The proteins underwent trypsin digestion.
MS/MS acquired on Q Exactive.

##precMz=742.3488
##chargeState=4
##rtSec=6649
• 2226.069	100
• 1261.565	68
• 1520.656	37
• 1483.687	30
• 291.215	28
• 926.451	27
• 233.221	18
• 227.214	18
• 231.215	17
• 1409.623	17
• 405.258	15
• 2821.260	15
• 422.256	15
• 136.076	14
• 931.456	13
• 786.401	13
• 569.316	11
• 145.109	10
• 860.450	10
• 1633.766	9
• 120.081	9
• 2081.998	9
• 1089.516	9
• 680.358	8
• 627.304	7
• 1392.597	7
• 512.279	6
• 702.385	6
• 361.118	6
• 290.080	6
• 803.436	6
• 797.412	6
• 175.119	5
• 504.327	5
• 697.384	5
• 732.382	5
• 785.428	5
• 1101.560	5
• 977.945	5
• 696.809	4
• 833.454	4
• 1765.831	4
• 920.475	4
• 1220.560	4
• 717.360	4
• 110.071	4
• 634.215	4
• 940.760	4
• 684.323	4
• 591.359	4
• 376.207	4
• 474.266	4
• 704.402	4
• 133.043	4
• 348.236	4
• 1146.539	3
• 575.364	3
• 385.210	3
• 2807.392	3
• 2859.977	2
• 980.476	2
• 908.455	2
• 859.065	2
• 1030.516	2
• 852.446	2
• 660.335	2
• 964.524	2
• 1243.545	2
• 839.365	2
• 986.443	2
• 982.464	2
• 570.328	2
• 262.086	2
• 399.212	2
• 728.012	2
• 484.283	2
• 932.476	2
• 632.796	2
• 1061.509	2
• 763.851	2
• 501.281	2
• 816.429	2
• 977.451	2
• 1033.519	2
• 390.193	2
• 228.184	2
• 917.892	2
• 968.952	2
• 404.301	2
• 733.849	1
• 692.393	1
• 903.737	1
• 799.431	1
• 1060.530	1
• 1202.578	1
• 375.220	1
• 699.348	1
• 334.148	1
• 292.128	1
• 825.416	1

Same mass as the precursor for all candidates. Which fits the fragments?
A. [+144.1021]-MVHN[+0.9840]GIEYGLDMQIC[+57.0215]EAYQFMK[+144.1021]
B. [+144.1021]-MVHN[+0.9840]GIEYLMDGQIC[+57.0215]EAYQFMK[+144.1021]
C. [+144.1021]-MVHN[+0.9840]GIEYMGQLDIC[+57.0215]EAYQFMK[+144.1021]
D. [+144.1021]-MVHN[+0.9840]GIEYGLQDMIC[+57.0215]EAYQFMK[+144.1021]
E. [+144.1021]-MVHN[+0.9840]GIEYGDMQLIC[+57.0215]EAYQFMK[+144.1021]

Candidate E. Matched b and y ions: 17 for A, 17 for B, 16 for C, 17 for D and 20 for E.

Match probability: 99%
Peak assignments:
H immonium	110.071
F immonium	120.081
C(cam) immonium	133.043
Y immonium	136.076
tag ion	145.109
internal C[+57.0215]E-CO	262.086
internal C[+57.0215]E	290.080
y1+	291.215
internal YQ	292.128
internal C[+57.0215]EA	361.118
b2+	375.220
b6++	399.212
y2+	422.256
a3+	484.283
b3+	512.279
b4+	627.304
y4-NH3+	680.358
b5+	684.323
b11++	696.809
y4+	697.384
b6+	797.412
y5+	860.450
b7-H2O+	908.455
b7+	926.451
y7+	1060.530
b8+	1089.516
b9+	1146.539
y8+	1220.560
b10-H2O+	1243.545
b10+	1261.565
b11+	1392.597
prec++	1483.687
b12+	1520.656
b13+	1633.766